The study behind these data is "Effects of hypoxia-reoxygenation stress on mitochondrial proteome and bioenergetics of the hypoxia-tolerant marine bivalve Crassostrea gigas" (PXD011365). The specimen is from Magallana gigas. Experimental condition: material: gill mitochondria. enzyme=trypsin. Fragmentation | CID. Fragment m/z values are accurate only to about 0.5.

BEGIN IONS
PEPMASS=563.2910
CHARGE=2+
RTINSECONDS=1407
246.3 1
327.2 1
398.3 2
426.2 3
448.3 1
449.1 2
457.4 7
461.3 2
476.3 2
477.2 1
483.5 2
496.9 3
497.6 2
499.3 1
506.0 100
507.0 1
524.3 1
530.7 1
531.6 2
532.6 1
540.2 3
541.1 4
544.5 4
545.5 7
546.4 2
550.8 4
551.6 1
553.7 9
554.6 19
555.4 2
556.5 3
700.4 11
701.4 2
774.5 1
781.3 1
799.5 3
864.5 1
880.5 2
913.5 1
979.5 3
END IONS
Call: DPNVHSMVVK (almost certain)
Modified residues: none
Molecular formula: C48H80N14O15S
Intensity explained: 71%
Backbone bonds with an ion: 7 of 9
Precursor neutral mass: 1124.567 Da
What each peak is: 426.2 b4, 457.4 y8^2, 476.3 y4, 496.9 y9-18^2, 506.0 y9^2, 554.6 precursor-18^2, 700.4 y6, 701.4 y6 iso1, 799.5 y7, 880.5 b8, 979.5 b9